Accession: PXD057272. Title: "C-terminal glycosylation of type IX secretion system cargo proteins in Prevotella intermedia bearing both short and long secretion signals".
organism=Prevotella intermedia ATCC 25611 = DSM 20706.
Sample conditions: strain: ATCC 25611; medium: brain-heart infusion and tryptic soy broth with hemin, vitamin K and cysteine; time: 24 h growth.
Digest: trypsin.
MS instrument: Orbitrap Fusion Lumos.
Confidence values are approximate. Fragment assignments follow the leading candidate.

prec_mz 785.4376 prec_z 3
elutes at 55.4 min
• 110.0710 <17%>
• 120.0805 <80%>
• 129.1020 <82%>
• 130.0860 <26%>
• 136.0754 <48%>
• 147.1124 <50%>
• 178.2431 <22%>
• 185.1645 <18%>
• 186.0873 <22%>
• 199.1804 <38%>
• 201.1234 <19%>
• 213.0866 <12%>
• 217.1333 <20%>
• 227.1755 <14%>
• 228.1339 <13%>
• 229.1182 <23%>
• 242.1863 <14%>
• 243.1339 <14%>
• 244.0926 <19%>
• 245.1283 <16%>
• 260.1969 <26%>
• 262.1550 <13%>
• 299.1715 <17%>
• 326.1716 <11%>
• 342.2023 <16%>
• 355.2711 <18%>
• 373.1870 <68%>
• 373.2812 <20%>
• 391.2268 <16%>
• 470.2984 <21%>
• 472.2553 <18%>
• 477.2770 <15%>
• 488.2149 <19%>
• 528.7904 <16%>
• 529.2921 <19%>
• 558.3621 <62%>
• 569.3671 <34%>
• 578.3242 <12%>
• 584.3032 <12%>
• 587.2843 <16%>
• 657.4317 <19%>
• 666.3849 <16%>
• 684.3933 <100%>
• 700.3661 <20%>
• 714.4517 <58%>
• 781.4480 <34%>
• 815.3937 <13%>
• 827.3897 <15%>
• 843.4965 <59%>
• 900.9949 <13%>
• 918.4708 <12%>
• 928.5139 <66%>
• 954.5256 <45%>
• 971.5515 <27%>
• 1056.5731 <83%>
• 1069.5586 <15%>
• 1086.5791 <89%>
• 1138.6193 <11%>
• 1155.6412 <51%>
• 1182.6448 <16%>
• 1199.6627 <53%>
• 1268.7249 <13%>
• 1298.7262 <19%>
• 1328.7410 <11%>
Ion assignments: y1 at 147.11, y2 at 260.20, y3 at 373.28, y5 at 558.36, y6 at 657.43, y7 at 714.45, y8 at 843.50, y9 at 971.55, y10 at 1086.58, y11 at 1199.66, y12 at 1298.73, b2 at 242.19, b3 at 355.27, b4 at 470.30, b5 at 569.37, b6 at 684.39, b7 at 781.45, b7++ at 391.23, b8 at 928.51, b9 at 1056.57, b9++ at 528.79, b10 at 1155.64, b10++ at 578.32, b11 at 1268.72, y1-H2O at 129.10, y1-NH3 at 130.09, y9-NH3 at 954.53, y9-H2O++ at 477.28, y10-NH3 at 1069.56, y11-NH3 at 1182.64, b6-H2O at 666.38, b10-NH3 at 1138.62, internal GQ at 186.09, internal IL-CO at 199.18, internal LD-CO at 201.12, internal DP at 213.09, internal PF-CO at 217.13, internal IL at 227.18, internal QV at 228.13, internal LD at 229.12, internal DQ at 244.09, internal PF at 245.13, internal GQL at 299.17, internal ILD at 342.20, internal PFQ at 373.19, internal PFQV at 472.26, internal DPFQ at 488.21, internal PFQVLD at 700.37, immonium F at 120.08, b9++ isotope at 529.29
Candidate: KILDVDPFQVLDQEGVGQLIK [99%]
Formula: C107H176N26O33
Calculated mass: 2353.2893 Da
Backbone bonds with an ion: 18 of 20
Precursor neutral mass: 2353.291 Da
Stretches of unproven order: K1-I2, G17-Q18